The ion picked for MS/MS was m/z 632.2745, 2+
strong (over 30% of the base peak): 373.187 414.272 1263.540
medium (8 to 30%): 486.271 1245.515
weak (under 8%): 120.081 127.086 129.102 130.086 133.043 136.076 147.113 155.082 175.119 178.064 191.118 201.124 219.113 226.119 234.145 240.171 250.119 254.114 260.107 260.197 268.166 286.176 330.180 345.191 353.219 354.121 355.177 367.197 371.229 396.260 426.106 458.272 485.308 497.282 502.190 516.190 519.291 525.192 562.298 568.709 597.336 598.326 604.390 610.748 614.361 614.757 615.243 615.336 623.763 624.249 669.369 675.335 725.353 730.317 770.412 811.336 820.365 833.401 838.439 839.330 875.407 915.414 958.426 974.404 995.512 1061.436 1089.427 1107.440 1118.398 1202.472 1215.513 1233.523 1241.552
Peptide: unidentified
Precursor neutral mass: 1262.534 Da

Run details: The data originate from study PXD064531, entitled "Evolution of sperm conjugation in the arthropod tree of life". The sample: organism: Cuerna striata; material: spermatostyles (pooled from several males); extract: SDS-PAGE gel slice, in-gel tryptic digest; fraction: gel slice 3. Enzymatic digestion was performed using trypsin. For these measurements the instrument was Orbitrap Fusion Lumos.